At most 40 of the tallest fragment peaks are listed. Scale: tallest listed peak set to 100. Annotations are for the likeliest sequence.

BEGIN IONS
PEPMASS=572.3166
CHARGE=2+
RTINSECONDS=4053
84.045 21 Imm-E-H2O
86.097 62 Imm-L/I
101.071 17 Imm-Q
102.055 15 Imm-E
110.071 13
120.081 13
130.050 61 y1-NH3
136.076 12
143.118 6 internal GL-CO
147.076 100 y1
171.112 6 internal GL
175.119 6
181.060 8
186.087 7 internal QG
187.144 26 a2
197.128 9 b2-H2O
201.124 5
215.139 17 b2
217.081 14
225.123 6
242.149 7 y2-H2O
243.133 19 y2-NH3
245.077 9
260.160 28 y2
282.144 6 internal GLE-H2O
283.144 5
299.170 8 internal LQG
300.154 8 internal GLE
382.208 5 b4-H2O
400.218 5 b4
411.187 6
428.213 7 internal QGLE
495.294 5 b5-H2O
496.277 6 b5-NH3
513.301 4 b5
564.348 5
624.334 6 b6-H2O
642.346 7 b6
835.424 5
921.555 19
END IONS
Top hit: TLQGLEIELQ 50%; else TIQGLEIELQ 50%

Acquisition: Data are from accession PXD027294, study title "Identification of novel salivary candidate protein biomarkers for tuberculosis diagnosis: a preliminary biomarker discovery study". The sample originates from Homo sapiens. Sample details: material: saliva. The sample was digested using trypsin. Acquired on Q Exactive with HCD.